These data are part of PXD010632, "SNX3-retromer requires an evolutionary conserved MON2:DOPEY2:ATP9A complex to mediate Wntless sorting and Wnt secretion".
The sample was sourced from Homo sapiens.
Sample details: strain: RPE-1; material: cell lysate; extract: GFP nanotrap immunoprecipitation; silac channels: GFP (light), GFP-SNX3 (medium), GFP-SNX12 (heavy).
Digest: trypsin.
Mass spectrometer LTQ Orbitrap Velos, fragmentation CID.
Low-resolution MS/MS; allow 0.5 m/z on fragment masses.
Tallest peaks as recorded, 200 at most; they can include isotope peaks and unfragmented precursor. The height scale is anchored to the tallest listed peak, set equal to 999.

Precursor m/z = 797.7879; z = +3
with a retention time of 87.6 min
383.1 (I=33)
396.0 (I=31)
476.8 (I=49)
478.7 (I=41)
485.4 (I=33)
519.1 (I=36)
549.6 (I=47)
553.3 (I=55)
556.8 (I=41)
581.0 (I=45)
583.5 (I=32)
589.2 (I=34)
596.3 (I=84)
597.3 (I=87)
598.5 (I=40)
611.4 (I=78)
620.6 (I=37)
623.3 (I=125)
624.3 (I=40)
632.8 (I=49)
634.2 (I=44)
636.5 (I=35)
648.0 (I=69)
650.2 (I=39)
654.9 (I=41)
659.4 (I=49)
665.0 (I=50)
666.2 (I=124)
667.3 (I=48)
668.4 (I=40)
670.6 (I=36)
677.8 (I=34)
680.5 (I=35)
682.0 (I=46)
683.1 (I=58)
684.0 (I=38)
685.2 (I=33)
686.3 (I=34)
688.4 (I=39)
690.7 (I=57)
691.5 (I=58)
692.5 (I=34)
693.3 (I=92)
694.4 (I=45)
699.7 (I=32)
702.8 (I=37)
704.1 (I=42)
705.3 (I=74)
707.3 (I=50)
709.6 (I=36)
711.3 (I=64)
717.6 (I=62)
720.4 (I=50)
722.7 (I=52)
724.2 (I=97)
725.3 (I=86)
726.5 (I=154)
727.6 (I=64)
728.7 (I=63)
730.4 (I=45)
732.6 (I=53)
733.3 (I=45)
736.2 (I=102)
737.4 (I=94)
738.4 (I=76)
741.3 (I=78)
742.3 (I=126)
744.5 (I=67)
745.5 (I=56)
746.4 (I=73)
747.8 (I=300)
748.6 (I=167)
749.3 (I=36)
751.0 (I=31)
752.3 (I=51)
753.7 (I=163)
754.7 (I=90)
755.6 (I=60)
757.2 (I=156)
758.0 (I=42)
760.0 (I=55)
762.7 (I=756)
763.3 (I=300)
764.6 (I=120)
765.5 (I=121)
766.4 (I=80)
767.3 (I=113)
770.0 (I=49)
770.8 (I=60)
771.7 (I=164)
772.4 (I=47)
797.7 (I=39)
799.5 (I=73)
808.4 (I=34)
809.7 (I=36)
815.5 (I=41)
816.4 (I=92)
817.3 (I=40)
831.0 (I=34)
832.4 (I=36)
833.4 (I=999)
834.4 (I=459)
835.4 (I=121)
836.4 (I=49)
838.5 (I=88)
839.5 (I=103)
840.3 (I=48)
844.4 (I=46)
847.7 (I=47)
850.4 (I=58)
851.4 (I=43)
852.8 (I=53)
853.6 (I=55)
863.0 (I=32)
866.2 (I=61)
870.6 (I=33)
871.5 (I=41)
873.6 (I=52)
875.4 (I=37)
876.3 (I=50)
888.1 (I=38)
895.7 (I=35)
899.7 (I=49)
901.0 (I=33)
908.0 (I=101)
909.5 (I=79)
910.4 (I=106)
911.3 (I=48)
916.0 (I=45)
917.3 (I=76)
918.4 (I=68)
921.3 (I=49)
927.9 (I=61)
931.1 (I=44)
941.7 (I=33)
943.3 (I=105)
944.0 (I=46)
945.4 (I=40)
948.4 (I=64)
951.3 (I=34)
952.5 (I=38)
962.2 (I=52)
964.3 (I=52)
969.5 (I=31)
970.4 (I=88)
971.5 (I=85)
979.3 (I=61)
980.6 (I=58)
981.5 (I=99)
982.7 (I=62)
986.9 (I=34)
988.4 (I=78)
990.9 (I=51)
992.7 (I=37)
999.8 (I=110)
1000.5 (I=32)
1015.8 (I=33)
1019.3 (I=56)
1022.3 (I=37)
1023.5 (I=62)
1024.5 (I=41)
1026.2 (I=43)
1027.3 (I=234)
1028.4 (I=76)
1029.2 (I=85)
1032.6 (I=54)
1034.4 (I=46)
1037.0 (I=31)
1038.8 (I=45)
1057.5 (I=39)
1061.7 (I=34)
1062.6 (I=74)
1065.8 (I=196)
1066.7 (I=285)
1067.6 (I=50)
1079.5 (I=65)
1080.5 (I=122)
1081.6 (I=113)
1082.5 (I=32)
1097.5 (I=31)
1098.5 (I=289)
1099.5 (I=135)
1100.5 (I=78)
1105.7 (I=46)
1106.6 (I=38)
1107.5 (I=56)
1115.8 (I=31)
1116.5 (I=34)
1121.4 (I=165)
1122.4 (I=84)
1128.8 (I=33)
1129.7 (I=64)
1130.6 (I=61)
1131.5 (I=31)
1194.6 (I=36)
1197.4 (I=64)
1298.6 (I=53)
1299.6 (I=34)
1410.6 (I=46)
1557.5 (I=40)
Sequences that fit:
  K[+4.0251]QGLEQFINK[+4.0251]VAGHPLAQNER[+6.0201] (prob. 99%)
Molecular formula: C98[13C]6H161[2H]8N33O31
Monoisotopic mass: 2390.3366 Da
Share of listed intensity explained: 22%
Protein: Sorting nexin-3 (SNX3, O60493)
Species: Homo sapiens
Precursor neutral mass: 2390.342 Da
Stretches of unproven order: Q2-L4, E5-Q6, F7-N9, P15-L16, A17-R21
Peak identities:
623.3 y_5
624.3 y_5 M+1
688.4 b_6
747.8 y_20-18(3+)
753.7 y_20(3+)
816.4 y_7-17
817.3 y_7-17 M+1
833.4 y_7
834.4 y_7 M+1
970.4 y_8
981.5 y_17(2+)
1027.3 y_9
1028.4 y_9 M+1
1062.6 b_9
1080.5 y_10-18
1098.5 y_10
1099.5 y_10 M+1
1194.6 b_10